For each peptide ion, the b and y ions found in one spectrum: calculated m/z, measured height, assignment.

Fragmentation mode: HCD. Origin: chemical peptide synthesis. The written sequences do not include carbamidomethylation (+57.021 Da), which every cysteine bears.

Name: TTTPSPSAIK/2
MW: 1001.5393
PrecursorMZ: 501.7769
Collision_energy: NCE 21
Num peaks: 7
147.113 9 y(1)
203.103 37 b(2)
304.150 9 b(3)
350.205 12 y(7)^2+
400.729 55 y(8)^2+
699.404 100 y(7)
800.451 37 y(8)

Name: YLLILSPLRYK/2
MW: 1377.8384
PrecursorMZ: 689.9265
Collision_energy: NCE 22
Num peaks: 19
147.113 5 y(1)
277.155 57 b(2)
310.176 9 y(2)
390.239 81 b(3)
466.277 4 y(3)
495.311 17 y(8)^2+
503.323 66 b(4)
535.342 2 b(9)^2+
551.853 83 y(9)^2+
608.395 9 y(10)^2+
616.407 27 b(5)
676.414 59 y(5)
703.439 14 b(6)
763.446 100 y(6)
876.530 95 y(7)
989.614 38 y(8)
1069.677 7 b(9)
1102.698 20 y(9)
1232.740 4 b(10)

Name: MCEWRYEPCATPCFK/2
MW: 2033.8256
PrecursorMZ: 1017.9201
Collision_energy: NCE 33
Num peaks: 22
147.113 10 y(1)
292.078 8 b(2)
294.181 28 y(2)
421.121 7 b(3)
454.212 14 y(3)
528.207 2 b(7)^2+
551.265 100 y(4)
576.734 4 b(8)^2+
652.312 12 y(5)
656.749 5 b(9)^2+
692.268 3 b(10)^2+
723.349 3 y(6)
763.301 7 b(5)
807.863 6 y(12)^2+
926.365 3 b(6)
980.433 18 y(8)
1055.407 42 b(7)
1109.475 3 y(9)
1312.491 3 b(9)
1383.528 15 b(10)
1484.576 32 b(11)
1741.659 3 b(13)

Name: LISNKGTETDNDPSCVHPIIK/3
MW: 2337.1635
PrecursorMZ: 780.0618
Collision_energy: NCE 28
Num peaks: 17
147.113 17 y(1)
227.175 32 b(2)
260.197 19 y(2)
470.334 66 y(4)
525.792 100 y(9)^2+
607.393 14 y(5)
706.461 12 y(6)
714.414 8 b(7)
748.364 19 y(13)^2+
843.457 13 b(8)
866.492 18 y(7)
891.920 8 y(16)^2+
953.524 17 y(8)
1050.576 64 y(9)
1056.505 30 y(19)^2+
1059.532 8 b(10)
1288.602 36 b(12)

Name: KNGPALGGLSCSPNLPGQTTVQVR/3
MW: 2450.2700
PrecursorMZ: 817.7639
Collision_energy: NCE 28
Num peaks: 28
175.119 5 y(1)
243.145 3 b(2)
274.187 2 y(2)
402.246 4 y(3)
493.275 46 y(9)^2+
501.314 2 y(4)
549.817 6 y(10)^2+
581.341 4 b(6)
602.362 5 y(5)
655.365 10 y(12)^2+
677.333 14 b(14)^2+
695.383 2 b(8)
698.881 2 y(13)^2+
703.410 8 y(6)
733.875 19 b(15)^2+
808.468 5 b(9)
831.468 4 y(7)
874.941 2 b(18)^2+
888.490 12 y(8)
895.500 3 b(10)
935.976 5 y(18)^2+
985.543 100 y(9)
1055.530 5 b(11)
1098.627 3 y(10)
1142.562 10 b(12)
1309.722 4 y(12)
1353.658 5 b(14)
1466.742 11 b(15)

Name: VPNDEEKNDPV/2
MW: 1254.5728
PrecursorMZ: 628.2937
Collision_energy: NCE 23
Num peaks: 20
197.128 5 b(2)
215.139 43 y(2)
311.171 1 b(3)
330.166 3 y(3)
426.198 3 b(4)
521.228 6 b(9)^2+
530.233 3 y(9)^2+
555.241 3 b(5)
569.754 8 b(10)^2+
572.304 2 y(5)
578.759 100 y(10)^2+
684.284 3 b(6)
701.346 5 y(6)
812.378 3 b(7)
830.389 4 y(7)
926.421 3 b(8)
945.416 5 y(8)
1041.448 45 b(9)
1059.459 14 y(9)
1156.512 4 y(10)

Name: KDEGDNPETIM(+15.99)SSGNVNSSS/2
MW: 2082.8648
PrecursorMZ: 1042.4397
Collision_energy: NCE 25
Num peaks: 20
394.157 39 y(4)
493.225 14 y(5)
545.220 19 b(5)
659.263 82 b(6)
664.290 15 y(7)
756.316 9 b(7)
796.331 13 b(15)^2+
838.354 36 y(9)
845.865 63 b(16)^2+
885.358 52 b(8)
902.886 23 b(17)^2+
946.402 40 b(18)^2+
985.389 64 y(10)
986.406 39 b(9)
1098.473 17 y(11)
1099.490 100 b(10)
1199.521 11 y(12)
1246.526 35 b(11)
1333.558 14 b(12)
1425.616 17 y(14)

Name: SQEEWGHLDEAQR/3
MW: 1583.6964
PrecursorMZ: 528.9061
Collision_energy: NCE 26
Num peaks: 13
175.119 9 y(1)
216.098 41 b(2)
303.178 5 y(2)
345.140 7 b(3)
374.215 2 y(3)
434.717 6 y(7)^2+
463.228 21 y(8)^2+
503.257 6 y(4)
556.268 24 y(9)^2+
618.284 11 y(5)
620.789 19 y(10)^2+
685.310 100 y(11)^2+
731.368 7 y(6)

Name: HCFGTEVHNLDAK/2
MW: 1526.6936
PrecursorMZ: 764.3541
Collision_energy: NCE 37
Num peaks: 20
147.113 18 y(1)
218.150 31 y(2)
298.097 100 b(2)
333.177 22 y(3)
445.165 8 b(3)
446.261 11 y(4)
484.706 15 b(8)^2+
541.727 22 b(9)^2+
560.304 23 y(5)
598.269 4 b(10)^2+
603.234 5 b(5)
655.783 13 b(11)^2+
697.363 29 y(6)
732.277 19 b(6)
796.431 7 y(7)
831.345 43 b(7)
968.404 4 b(8)
1083.543 10 y(10)
1230.611 16 y(11)
1390.642 6 y(12)

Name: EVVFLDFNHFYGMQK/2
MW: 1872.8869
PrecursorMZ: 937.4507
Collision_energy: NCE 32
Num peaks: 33
147.113 14 y(1)
229.118 100 b(2)
275.171 12 y(2)
328.187 55 b(3)
406.212 6 y(3)
455.716 1 y(7)^2+
463.233 24 y(4)
475.255 19 b(4)
512.737 2 y(8)^2+
586.271 4 y(9)^2+
588.339 2 b(5)
626.297 24 y(5)
643.785 7 y(10)^2+
700.327 11 y(11)^2+
703.366 3 b(6)
773.365 24 y(6)
773.861 20 y(12)^2+
823.395 11 y(13)^2+
872.929 1 y(14)^2+
910.424 20 y(7)
964.477 1 b(8)
1024.467 12 y(8)
1101.536 5 b(9)
1171.535 16 y(9)
1248.605 4 b(10)
1286.562 34 y(10)
1399.646 22 y(11)
1411.668 4 b(11)
1468.690 3 b(12)
1546.715 17 y(12)
1599.730 2 b(13)
1645.783 4 y(13)
1727.789 1 b(14)

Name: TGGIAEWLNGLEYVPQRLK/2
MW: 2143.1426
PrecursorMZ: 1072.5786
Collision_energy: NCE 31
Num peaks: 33
147.113 2 y(1)
159.076 1 b(2)
216.098 12 b(3)
260.197 1 y(2)
329.182 8 b(4)
400.219 8 b(5)
416.298 3 y(3)
529.262 12 b(6)
544.357 2 y(4)
641.409 100 y(5)
658.870 1 y(11)^2+
715.341 11 b(7)
740.478 14 y(6)
808.451 4 y(13)^2+
828.425 8 b(8)
872.973 2 y(14)^2+
903.541 16 y(7)
908.491 5 y(15)^2+
942.468 2 b(9)
993.544 1 y(17)^2+
999.489 2 b(10)
1032.584 17 y(8)
1112.573 2 b(11)
1145.668 5 y(9)
1202.689 20 y(10)
1241.616 2 b(12)
1316.732 34 y(11)
1404.679 1 b(13)
1429.816 23 y(12)
1503.748 2 b(14)
1615.896 15 y(13)
1744.938 8 y(14)
1815.975 5 y(15)